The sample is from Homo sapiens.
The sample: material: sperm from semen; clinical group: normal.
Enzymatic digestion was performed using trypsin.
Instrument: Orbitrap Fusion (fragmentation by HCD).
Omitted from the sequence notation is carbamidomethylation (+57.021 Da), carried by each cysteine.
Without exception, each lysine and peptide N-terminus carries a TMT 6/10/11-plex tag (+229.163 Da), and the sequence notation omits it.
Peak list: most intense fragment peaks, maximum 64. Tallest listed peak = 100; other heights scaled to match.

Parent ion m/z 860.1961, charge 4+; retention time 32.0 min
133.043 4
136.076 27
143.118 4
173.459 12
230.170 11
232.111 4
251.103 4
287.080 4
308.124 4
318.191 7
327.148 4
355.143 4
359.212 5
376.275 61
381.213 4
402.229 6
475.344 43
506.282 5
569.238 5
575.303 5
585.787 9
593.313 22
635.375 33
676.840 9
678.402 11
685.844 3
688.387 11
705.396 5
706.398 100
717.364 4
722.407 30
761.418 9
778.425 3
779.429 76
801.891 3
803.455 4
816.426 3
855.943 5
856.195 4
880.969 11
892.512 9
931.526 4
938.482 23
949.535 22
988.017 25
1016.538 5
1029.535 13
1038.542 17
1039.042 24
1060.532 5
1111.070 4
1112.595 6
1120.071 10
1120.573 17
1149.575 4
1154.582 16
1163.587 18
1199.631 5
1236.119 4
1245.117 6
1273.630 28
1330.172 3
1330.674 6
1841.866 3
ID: EFSLPPCVDEKDVTYSYGLGSCVK (99%)
Mods: only the fixed ones
Chemical formula: C145[13C]12H244N31[15N]3O47S2
Calculated mass: 3436.7503 Da
Error: +1.4 ppm
Bonds covered: 19 of 23
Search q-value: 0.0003
From protein: Outer dense fiber protein 1 (ODF1, Q14990)
Location: 174-197
Residues whose order the peaks leave open: P6-C7, V8-K11
Peak annotations:
- y1+, 376.28
- y2+, 475.34
- y3+, 635.38
- y3++, 318.19
- y4+, 722.41
- y5+, 779.43
- y6+, 892.51
- y7+, 949.54
- y8+, 1112.60
- y9+, 1199.63
- b1+, 359.21
- b2+, 506.28
- b3+, 593.31
- b4+, 706.40
- b5+, 803.46
- b7+, 1060.53
- b11++, 880.97
- b12++, 938.48
- b13++, 988.02
- b14++, 1038.54
- b15++, 1120.07
- b16++, 1163.59
- b17++, 1245.12
- b18++, 1273.63
- b19++, 1330.17
- y5-H2O+, 761.42
- y5-H2O++, 381.21
- y7-H2O+, 931.53
- b3-H2O+, 575.30
- b4-H2O+, 688.39
- b14-H2O++, 1029.54
- b15-H2O++, 1111.07
- b16-H2O++, 1154.58
- b17-H2O++, 1236.12
- a4+, 678.40
- precursor-NH3++++, 855.94
- YS internal, 251.10
- SYG internal, 308.12
- PPC internal, 355.14
- PPCVD internal, 569.24
- DEKD internal, 717.36
- immonium C(cam), 133.04
- immonium Y, 136.08
- intact tag, 230.17
- precursor-NH3++++ iso1, 856.20
- b14++ iso1, 1039.04
- b15++ iso1, 1120.57
- b19++ iso1, 1330.67